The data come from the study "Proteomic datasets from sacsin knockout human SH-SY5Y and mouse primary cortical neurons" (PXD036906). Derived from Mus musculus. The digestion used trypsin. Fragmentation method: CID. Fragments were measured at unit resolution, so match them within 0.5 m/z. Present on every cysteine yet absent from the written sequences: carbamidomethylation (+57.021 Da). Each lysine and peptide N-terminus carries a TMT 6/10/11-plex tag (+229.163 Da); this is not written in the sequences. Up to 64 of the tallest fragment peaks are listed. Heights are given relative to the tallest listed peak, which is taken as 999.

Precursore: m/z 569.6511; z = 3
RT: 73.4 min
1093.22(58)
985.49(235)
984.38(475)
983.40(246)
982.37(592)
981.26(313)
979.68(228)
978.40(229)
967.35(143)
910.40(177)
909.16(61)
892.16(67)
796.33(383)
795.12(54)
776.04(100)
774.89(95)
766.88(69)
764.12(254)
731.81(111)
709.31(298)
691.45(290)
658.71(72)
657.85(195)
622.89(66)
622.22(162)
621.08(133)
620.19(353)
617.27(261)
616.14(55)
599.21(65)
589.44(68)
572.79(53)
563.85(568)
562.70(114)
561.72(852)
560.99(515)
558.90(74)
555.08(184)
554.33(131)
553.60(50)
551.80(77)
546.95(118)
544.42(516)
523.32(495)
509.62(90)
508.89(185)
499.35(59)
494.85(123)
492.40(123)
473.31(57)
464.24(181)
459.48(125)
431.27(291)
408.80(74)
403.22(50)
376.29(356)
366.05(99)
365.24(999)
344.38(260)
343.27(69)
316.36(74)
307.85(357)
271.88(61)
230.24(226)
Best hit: RLDDSTVAGVAFAR [99%]
PTMs: only the fixed ones | Chemical formula: C71[13C]4H124N21[15N]O23 | Calculated mass: 1705.9314 Da | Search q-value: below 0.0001 | Organism: Mus musculus | Neutral mass: 1705.931 Da | Order not shown by the fragments: R1-L2
Ions assigned:
1093.22(58) none
985.49(235) none
984.38(475) none
983.40(246) none
982.37(592) none
981.26(313) none
979.68(228) none
978.40(229) y10
967.35(143) none
910.40(177) none
909.16(61) none
892.16(67) none
796.33(383) none
795.12(54) none
776.04(100) none
774.89(95) none
766.88(69) b13++
764.12(254) none
731.81(111) b12++
709.31(298) none
691.45(290) y7
658.71(72) none
657.85(195) b11++
622.89(66) none
622.22(162) b10++
621.08(133) y6 isotope
620.19(353) y6
617.27(261) none
616.14(55) none
599.21(65) none
589.44(68) none
572.79(53) b9++
563.85(568) none
562.70(114) none
561.72(852) none
560.99(515) none
558.90(74) none
555.08(184) none
554.33(131) none
553.60(50) none
551.80(77) none
546.95(118) none
544.42(516) b8++
523.32(495) none
509.62(90) none
508.89(185) b7++
499.35(59) b2
494.85(123) none
492.40(123) none
473.31(57) none
464.24(181) y4
459.48(125) b6++
431.27(291) none
408.80(74) b5++
403.22(50) none
376.29(356) none
366.05(99) none
365.24(999) b4++
344.38(260) none
343.27(69) none
316.36(74) none
307.85(357) b3++
271.88(61) none
230.24(226) none